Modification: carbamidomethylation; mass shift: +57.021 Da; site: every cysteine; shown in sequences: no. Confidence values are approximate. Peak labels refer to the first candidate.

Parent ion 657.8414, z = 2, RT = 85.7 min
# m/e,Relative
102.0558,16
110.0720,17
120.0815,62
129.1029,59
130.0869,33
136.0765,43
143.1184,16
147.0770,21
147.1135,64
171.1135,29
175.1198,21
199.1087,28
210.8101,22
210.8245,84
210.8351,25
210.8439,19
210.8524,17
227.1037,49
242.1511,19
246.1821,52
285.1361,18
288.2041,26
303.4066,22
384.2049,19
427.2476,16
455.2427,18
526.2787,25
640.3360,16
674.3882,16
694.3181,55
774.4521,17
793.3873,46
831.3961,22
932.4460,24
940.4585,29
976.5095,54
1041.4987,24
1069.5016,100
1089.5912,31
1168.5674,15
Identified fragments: {"imm. E": 102.0558, "imm. F": 120.0815, "y1-H2O": 129.1029, "y1-NH3": 130.0869, "imm. Y": 136.0765, "y1": 147.1135, "y2": 246.1821, "b6": 694.3181, "b7": 793.3873, "b8": 940.4585, "a9": 1041.4987, "b9": 1069.5016, "b10": 1168.5674}
Call: RTTYGDVFEVK (0.99)
Modifications: none; Molecular formula: C59H91N15O19; Monoisotopic mass: 1313.6616 Da; Explained intensity: 46%; Bond coverage: 5 of 10; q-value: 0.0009; Residues whose order the peaks leave open: R1-D6

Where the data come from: In terms of species, the sample is from Drosophila melanogaster. enzyme=trypsin. Fragmentation | HCD.